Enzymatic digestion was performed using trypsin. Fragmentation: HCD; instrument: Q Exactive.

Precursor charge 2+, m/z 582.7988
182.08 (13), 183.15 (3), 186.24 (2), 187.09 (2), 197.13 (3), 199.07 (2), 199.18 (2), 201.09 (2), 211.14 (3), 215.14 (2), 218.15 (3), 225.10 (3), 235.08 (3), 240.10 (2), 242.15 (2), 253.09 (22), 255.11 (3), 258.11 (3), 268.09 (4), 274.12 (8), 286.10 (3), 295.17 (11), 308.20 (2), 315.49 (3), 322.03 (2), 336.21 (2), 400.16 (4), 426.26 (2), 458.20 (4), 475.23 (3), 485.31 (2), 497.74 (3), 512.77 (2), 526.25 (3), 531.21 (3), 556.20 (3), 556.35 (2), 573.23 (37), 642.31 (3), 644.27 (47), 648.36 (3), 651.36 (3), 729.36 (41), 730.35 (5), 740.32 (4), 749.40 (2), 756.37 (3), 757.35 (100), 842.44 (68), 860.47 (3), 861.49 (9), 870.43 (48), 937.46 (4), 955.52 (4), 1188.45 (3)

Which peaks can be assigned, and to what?
182.08 = y1 +Y; 295.17 = y2 +I; 458.20 = b4; 573.23 = b5 +D; 644.27 = b6 +A; 757.35 = b7 +L; 870.43 = b8 +I; 255.11 = b2-NH3; 556.20 = b5-NH3; 740.32 = b7-NH3; 729.36 = a7; 842.44 = a8

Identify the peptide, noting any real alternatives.
DRGEDALIIY - secure

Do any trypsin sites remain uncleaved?
1, after R2.